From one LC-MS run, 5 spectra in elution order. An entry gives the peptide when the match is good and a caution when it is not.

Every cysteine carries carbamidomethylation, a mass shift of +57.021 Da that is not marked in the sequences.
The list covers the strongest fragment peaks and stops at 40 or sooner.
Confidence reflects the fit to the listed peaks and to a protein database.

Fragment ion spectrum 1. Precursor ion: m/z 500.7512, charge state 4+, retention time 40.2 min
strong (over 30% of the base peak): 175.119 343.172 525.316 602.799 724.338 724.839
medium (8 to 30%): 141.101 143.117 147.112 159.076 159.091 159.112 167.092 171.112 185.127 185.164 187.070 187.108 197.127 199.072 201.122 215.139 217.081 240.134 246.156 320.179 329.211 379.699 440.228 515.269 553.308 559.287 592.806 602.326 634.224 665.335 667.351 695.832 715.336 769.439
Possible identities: {"REGPIGGESDSEEVRNIR": "very high, 99%"}
Modifications: none; Protein's organism: Mus musculus
Fragment ions: b3 343.17; y10^2 602.80; y1 175.12; y13^2 iso1 724.84; y13^2 724.34; a5 525.32; y9^2 559.29; internal-IG-28 143.12; internal-EG-28 159.08; b5 553.31; y13-18^2 715.34; b4 440.23; b7 667.35; internal-EG 187.07; internal-ES 217.08; y5^2 329.21; internal-IG 171.11; internal-ES-18 199.07; y12^2 695.83

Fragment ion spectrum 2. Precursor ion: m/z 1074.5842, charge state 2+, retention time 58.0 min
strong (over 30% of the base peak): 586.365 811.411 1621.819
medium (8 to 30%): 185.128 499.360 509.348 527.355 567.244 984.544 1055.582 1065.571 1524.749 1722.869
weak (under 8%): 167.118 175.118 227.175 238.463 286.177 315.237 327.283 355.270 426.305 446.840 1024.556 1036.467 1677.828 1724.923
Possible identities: {"KILATPPQEDAPSVDIANIR": "high, 90%"}
Modifications: none; Protein's organism: Mus musculus
Fragment ions: y15^2 811.41; y15 1621.82; y5 586.37; b5 527.36; y10 1055.58; y14 1524.75; internal-LA 185.13; a5 499.36; y9 984.54; y16 1722.87; internal-PPQED 567.24; b5-18 509.35; prec-18^2 1065.57; b4 426.31; y1 175.12; internal-IL 227.18; internal-LAT 286.18; b3 355.27

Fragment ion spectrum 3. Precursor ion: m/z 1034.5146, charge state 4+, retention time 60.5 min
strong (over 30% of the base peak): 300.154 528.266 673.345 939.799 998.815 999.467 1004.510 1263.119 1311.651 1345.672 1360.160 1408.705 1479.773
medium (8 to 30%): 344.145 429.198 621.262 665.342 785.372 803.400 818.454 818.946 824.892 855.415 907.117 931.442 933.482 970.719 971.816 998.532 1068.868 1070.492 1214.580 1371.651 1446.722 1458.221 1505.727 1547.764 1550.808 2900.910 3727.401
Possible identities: {"ALDEVTSSQPPPPPPPPPPTQEAQETTPSLDEELSKEAK": "high, 90%"}
Modifications: none; Protein's organism: Mus musculus
Fragment ions: y24^2 1311.65; y12 1345.67; y25^2 1360.16; y23^2 1263.12; b5 528.27; y12^2 673.35; y26^2 1408.71; b3 300.15; y13 1446.72; y8 933.48; y30^3 1068.87; b4 429.20; y22^2 1214.58; b9 931.44; y27^3 971.82; y14 1547.76; internal-DEV 344.15; y28^2 1505.73; y25^3 907.12; b8-18 785.37

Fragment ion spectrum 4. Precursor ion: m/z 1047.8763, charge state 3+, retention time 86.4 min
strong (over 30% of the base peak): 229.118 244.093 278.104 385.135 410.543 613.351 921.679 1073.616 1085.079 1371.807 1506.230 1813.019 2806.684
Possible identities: {"LDGETTDLQDQIAELQAQVDELKVQLTK": "low, 60%", "something else": "low, 40%"}
Fragment ions: y9 1073.62; y12 1371.81; y19^2 1085.08; y16 1813.02; y27-17^2 1506.23; b2 229.12; internal-QD 244.09

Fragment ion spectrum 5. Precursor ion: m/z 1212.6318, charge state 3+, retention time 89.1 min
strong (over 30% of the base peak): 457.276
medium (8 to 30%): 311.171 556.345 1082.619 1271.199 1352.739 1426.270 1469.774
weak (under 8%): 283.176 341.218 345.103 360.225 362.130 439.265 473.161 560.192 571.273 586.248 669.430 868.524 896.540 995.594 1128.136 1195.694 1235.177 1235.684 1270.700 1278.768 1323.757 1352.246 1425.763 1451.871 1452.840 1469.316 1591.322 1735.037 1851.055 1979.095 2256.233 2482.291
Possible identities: {"IINDDQSFYADVYLEDGLIKQIGENLIVPGGVK": "very high, 99%"}
Modifications: none; Protein's organism: Mus musculus
Fragment ions: y5 457.28; y6 556.35; y11 1082.62; y25^2 iso1 1352.74; y24^2 iso1 1271.20; y26^2 iso1 1426.27; internal-VPGG 311.17; y14 1451.87; y17 1735.04; internal-NDD 345.10; y25^2 1352.25; y23^2 iso1 1235.68; y13 1323.76; b3 341.22; y24^2 1270.70; internal-NDDQ 473.16; y26^2 1425.76; y7 669.43; y9 896.54; b5 571.27; y21^2 1128.14; y12 1195.69; y4 360.23; y19 1979.10; y23^2 1235.18

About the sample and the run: Sample source (organism): Mus musculus. The proteins underwent trypsin digestion. The measurements used Q Exactive Plus as the mass spectrometer and HCD for fragmentation.